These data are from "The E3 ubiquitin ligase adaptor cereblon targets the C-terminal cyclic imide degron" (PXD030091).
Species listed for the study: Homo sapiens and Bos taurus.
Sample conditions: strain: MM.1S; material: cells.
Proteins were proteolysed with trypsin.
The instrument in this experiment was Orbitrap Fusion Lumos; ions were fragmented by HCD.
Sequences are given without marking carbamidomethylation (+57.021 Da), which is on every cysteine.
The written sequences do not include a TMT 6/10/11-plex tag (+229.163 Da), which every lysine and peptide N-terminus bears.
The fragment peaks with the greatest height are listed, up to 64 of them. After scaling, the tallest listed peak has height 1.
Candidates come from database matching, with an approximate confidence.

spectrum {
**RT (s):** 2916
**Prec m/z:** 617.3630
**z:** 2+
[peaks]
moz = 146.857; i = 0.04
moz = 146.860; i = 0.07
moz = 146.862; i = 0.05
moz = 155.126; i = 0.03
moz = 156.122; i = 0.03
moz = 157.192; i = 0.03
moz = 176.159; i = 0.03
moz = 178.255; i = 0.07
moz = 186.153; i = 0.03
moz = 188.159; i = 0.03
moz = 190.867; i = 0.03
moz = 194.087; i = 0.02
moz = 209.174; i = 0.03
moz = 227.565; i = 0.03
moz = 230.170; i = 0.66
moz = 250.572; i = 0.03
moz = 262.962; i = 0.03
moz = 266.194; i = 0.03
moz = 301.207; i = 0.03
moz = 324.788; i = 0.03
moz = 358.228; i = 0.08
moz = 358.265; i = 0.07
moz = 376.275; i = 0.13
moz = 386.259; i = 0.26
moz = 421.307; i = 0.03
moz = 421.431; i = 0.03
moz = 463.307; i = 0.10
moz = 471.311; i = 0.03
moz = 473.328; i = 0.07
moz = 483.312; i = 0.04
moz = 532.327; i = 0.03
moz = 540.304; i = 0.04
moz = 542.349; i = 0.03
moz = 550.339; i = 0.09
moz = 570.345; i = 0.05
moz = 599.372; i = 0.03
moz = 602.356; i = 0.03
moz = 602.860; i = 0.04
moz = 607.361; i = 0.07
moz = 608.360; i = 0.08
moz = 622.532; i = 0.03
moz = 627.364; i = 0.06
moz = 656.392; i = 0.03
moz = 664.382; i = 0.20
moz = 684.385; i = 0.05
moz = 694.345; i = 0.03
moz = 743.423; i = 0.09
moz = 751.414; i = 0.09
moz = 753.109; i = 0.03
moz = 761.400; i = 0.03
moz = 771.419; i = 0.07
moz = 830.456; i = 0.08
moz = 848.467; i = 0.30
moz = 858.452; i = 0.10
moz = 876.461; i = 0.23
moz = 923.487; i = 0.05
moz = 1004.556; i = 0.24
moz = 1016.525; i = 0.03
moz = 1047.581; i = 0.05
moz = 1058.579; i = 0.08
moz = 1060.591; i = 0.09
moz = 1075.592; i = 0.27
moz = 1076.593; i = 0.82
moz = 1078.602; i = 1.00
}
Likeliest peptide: VGPSGGSSK
Confidence: 40%
Other contenders: VGSPGGSSK (prob. 35%); another sequence or form (prob. 25%)
These differ by one swap of neighbours.
Neutral mass: 1232.711 Da
Fragment matches for the leading candidate: 230.170 cleaved tag, 358.265 a2, 376.275 y1, 386.259 b2, 463.307 y2, 483.312 b3, 532.327 y3-H2O, 542.349 a4, 550.339 y3, 570.345 b4, 599.372 a5, 607.361 y4, 608.360 parent-H2O 2+, 627.364 b5, 656.392 a6, 664.382 y5, 684.385 b6, 743.423 a7, 751.414 y6, 771.419 b7, 830.456 y7-H2O, 848.467 y7, 858.452 b8